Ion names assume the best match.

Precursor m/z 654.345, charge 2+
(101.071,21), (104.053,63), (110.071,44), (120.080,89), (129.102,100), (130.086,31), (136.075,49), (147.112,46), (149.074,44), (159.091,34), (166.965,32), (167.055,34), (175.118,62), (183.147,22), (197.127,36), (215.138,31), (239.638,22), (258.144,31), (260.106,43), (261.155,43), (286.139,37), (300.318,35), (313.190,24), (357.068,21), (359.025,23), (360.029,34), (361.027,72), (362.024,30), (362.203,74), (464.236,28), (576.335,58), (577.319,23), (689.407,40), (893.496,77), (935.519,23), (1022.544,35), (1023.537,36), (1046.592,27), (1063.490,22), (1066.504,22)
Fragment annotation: [(147.112, "y1 +K"), (261.155, "y3 +GG"), (362.203, "y4 +T"), (576.335, "y6 +TI"), (689.407, "y7 +I"), (893.496, "y9 +GF"), (1022.544, "y10 +E"), (286.139, "b3 +DGL"), (129.102, "y1-H2O"), (130.086, "y1-NH3"), (258.144, "a3"), (120.080, "Imm-F")]
ID: DGLEGFITITGGK - 0.99
Modifications: none
Formula: C58H94N14O20
Neutral mass: 1306.675 Da
Residues whose order the peaks leave open: D1-L3, G5-F6, T8-I9

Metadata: The peptides come from proteins digested with trypsin. Acquisition was done on Q Exactive HF-X.